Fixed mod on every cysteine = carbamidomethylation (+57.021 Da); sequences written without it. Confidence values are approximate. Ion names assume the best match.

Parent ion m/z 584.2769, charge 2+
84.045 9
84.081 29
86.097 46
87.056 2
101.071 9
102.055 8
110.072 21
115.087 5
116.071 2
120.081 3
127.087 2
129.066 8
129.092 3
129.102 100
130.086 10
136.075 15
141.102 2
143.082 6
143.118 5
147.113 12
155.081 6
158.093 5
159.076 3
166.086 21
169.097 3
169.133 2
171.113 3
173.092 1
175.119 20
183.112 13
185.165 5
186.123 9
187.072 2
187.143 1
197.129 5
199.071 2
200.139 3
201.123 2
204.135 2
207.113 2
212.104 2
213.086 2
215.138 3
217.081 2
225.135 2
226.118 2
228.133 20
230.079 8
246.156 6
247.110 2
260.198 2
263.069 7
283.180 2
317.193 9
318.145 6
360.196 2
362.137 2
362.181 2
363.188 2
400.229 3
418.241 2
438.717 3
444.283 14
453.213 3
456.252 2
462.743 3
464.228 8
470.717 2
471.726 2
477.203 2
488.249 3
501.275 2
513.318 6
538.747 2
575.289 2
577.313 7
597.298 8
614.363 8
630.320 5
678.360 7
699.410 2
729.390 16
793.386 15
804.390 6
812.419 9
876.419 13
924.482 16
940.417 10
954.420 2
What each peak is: 86.097 imm(L/I) | 101.071 a_2 | 129.066 b_2 | 158.093 y_1-NH3 | 175.119 y_1 | 200.139 a_3 | 228.133 b_3 | 246.156 y_2 | 317.193 y_3 | 362.137 int. VM[+15.9949]D | 400.229 y_4-CH4SO | 438.717 y_8-CH4SO++ | 464.228 y_4 | 470.717 y_8++ | 477.203 int. M[+15.9949]DTL | 513.318 y_5-CH4SO | 577.313 y_5 | 614.363 y_6-CH4SO | 678.360 y_6 | 729.390 y_7-CH4SO | 793.386 y_7 | 876.419 y_8-CH4SO | 940.417 y_8
Candidates:
#1 GAVM[+15.9949]DTLM[+15.9949]AAR (almost certain, 99%)
Mods: oxidation on M4 and oxidation on M8
Calculated monoisotopic mass: 1166.5424 Da
Mass error: -2.7 ppm
Backbone bonds with an ion: 9 of 10
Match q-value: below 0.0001

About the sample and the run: The sample comes from Phaeocystis antarctica. The proteins had been digested by trypsin. Tandem mass spectra were obtained on Q Exactive.